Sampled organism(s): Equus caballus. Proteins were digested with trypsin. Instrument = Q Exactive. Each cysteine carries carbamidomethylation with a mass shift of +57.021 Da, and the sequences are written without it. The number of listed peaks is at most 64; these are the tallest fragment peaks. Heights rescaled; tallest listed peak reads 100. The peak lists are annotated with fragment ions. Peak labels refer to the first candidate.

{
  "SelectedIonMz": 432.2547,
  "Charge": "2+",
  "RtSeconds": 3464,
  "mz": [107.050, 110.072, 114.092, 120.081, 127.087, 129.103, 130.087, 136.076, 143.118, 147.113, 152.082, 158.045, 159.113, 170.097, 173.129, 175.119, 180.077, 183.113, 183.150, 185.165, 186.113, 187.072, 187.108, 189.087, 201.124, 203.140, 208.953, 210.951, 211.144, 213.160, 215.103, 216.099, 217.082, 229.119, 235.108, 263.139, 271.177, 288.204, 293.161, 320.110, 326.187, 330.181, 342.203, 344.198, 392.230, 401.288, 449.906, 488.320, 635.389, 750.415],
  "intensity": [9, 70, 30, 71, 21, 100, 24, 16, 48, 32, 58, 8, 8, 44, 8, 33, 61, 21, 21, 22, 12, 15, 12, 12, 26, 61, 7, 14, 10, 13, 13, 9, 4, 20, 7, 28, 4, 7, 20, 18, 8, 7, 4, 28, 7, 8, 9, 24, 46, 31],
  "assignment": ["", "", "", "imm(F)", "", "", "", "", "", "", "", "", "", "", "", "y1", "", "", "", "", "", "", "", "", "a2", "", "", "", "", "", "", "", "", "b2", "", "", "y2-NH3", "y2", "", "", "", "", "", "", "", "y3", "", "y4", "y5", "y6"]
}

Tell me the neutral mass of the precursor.
First m/z − 1.00728, then × 2: 862.495 Da.

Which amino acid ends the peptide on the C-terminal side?
Arginine (R).

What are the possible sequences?
* LDFSLIR, almost certain

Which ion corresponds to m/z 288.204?
Peak m/z 288.204 -> y2: the last 2 residues (IR), charge 1+.

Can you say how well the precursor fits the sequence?
Calc. m/z 432.2529, error +4.2 ppm.

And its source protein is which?
Bifunctional purine biosynthesis protein ATIC (ATIC, F7C555), residues 91 to 97.